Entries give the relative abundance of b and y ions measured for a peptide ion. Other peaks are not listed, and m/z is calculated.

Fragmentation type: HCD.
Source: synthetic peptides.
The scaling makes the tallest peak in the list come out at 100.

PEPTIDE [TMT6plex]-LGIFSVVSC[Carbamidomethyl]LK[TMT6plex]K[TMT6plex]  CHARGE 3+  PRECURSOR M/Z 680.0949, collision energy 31
343.254, 58 [b1]; 367.270, 10 [y2++]; 376.276, 39 [y1]; 400.276, 24 [b2]; 423.812, 12 [y3++];
503.828, 25 [y4++]; 513.360, 44 [b3]; 547.344, 48 [y5++]; 596.878, 35 [y6++]; 646.412, 17 [y7++];
660.428, 21 [b4]; 689.928, 35 [y8++]; 733.534, 18 [y2]; 747.460, 20 [b5]; 763.462, 79 [y9++];
820.005, 18 [y10++]; 832.005, 34 [b11++]; 846.529, 26 [b6]; 848.515, 100 [y11++]; 945.597, 17 [b7];
1006.648, 10 [y4]; 1032.629, 7 [b8]; 1093.680, 26 [y5]; 1192.749, 12 [y6]; 1291.817, 2 [y7];
1378.849, 3 [y8]; 1525.918, 2 [y9]

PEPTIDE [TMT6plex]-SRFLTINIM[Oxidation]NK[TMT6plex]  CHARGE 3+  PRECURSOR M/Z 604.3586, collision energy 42
237.155, 18 [b2++]; 310.690, 4 [b3++]; 317.202, 8 [b1]; 319.181, 3 [y3++]; 367.232, 8 [b4++];
376.276, 47 [y1]; 417.755, 31 [b5++]; 473.303, 18 [b2]; 474.297, 27 [b6++]; 490.319, 66 [y2];
531.319, 100 [b7++]; 587.861, 12 [b8++]; 620.372, 4 [b3]; 637.354, 10 [y3]; 661.379, 2 [b9++];
733.456, 5 [b4]; 750.438, 5 [y4]; 834.503, 15 [b5]; 947.588, 6 [b6]; 1061.630, 21 [b7];
1174.715, 2 [b8]

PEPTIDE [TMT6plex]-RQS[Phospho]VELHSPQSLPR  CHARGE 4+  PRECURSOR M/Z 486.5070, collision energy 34
175.119, 15 [y1]; 193.639, 4 [b1++]; 257.669, 3 [b2++]; 272.172, 18 [y2]; 300.677, 2 [y5++];
349.203, 100 [y6++]; 385.256, 9 [y3]; 386.271, 5 [b1]; 387.199, 16 [b7+++]; 392.719, 11 [y7++];
416.210, 13 [b8+++]; 448.561, 3 [b9+++]; 455.223, 35 [b5++]; 461.249, 4 [y8++]; 472.288, 80 [y4];
491.247, 3 [b10+++]; 511.765, 41 [b6++]; 580.295, 13 [b7++]; 600.346, 36 [y5]; 623.811, 5 [b8++];
697.399, 50 [y6]; 784.431, 9 [y7]; 909.439, 2 [b5]; 1022.523, 1 [b6]